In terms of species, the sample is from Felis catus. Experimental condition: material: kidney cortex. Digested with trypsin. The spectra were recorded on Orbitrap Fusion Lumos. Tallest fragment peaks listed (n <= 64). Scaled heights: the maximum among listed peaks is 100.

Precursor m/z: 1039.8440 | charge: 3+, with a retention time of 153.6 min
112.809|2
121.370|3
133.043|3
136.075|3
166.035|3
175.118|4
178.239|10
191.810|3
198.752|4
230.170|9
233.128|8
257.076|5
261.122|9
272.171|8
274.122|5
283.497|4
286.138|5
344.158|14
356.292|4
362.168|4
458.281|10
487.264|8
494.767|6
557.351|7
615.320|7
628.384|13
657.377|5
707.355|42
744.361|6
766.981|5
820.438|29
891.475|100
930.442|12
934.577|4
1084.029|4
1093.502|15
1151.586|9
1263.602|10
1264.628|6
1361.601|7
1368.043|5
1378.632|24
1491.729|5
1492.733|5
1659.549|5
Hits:
1) [TMT6plex]-FNTDIAPYTTC[Carbamidomethyl]LIN[Deamidated]GIYWEQNTPR: 0.40
Peaks accounted for:
112.809|2 ?
121.370|3 ?
133.043|3 imm. C(cam)
136.075|3 imm. Y
166.035|3 ?
175.118|4 y1
178.239|10 ?
191.810|3 ?
198.752|4 ?
230.170|9 whole tag
233.128|8 internal-PY-28
257.076|5 ?
261.122|9 internal-PY
272.171|8 y2
274.122|5 internal-C[Carbamidomethyl]L
283.497|4 ?
286.138|5 internal-IN[Deamidated]G
344.158|14 internal-QNT
356.292|4 ?
362.168|4 internal-PYT
458.281|10 ?
487.264|8 y4
494.767|6 ?
557.351|7 ?
615.320|7 y5
628.384|13 ?
657.377|5 ?
707.355|42 b4
744.361|6 y6
766.981|5 ?
820.438|29 b5
891.475|100 b6
930.442|12 y7
934.577|4 ?
1084.029|4 ?
1093.502|15 y8
1151.586|9 b8
1263.602|10 y10
1264.628|6 ?
1361.601|7 y11-17
1368.043|5 ?
1378.632|24 y11
1491.729|5 y12
1492.733|5 y12 13C
1659.549|5 ?